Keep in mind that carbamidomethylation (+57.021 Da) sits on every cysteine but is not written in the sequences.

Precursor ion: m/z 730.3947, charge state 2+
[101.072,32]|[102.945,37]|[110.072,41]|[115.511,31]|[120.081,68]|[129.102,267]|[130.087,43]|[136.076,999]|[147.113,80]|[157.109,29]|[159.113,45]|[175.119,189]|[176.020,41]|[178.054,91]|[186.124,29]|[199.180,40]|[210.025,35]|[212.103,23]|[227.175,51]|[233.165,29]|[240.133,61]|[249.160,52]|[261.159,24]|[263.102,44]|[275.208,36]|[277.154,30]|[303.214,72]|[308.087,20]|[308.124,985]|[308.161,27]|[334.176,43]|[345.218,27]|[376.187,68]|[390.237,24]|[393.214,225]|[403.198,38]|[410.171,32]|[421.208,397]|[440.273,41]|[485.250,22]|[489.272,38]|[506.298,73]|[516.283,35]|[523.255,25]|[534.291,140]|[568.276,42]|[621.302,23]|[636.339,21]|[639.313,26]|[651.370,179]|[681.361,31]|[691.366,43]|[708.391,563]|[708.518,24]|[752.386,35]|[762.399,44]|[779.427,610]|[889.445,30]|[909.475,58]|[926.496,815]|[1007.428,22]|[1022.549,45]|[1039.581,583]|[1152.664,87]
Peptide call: SGYILFAGPNHKR
Probability: 99%
Mods: none
Calculated mass: 1458.7732 Da
Precursor mass error: +1.1 ppm
Taxon: Leishmania tarentolae
Ion assignments: [(175.119, "y1"), (303.214, "y2"), (440.273, "y3"), (651.370, "y5"), (708.391, "y6"), (779.427, "y7"), (926.496, "y8"), (1039.581, "y9"), (1152.664, "y10"), (308.124, "b3"), (421.208, "b4"), (534.291, "b5"), (681.361, "b6"), (157.109, "y1-H2O"), (691.366, "y6-NH3"), (762.399, "y7-NH3"), (909.475, "y8-NH3"), (1022.549, "y9-NH3"), (403.198, "b4-H2O"), (516.283, "b5-H2O"), (393.214, "a4"), (506.298, "a5"), (199.180, "int(IL-CO)"), (212.103, "int(PN)"), (227.175, "int(IL)"), (233.165, "int(LF-CO)"), (249.160, "int(YI-CO)"), (261.159, "int(LF)"), (277.154, "int(YI)"), (334.176, "int(GYI)"), (390.237, "int(YIL)"), (110.072, "immonium H"), (120.081, "immonium F"), (136.076, "immonium Y")]

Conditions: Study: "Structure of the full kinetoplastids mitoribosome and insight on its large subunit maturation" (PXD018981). The study's record names Leishmania tarentolae and Trypanosoma cruzi cruzi. Protease used: trypsin. The peptide ions were fragmented by HCD; the mass spectrometer was Q Exactive.